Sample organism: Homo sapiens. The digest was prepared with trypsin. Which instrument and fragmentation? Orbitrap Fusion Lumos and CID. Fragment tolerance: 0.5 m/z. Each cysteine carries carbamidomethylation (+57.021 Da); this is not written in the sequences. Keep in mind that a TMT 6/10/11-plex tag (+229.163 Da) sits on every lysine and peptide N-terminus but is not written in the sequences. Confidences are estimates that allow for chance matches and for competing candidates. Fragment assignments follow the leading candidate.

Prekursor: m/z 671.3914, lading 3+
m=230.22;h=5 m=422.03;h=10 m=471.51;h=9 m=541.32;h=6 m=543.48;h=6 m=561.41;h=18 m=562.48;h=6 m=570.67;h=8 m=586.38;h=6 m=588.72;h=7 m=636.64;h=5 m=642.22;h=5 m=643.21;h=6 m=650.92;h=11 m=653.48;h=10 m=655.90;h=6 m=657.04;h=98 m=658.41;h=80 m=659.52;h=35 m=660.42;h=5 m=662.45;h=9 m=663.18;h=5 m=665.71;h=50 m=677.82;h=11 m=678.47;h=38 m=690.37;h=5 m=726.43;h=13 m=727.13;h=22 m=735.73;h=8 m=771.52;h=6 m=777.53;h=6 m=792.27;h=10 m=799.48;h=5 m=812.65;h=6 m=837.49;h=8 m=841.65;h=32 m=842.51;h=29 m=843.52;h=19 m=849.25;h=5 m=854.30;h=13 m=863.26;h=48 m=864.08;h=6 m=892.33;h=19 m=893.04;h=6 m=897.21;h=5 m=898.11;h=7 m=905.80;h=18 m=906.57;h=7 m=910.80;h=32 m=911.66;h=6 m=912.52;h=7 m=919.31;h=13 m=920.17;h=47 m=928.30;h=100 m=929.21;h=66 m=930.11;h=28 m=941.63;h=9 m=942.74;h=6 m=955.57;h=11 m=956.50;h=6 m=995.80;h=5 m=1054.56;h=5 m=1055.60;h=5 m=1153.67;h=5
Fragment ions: none
Rank 1: unidentified
Observed mass: 2011.152 Da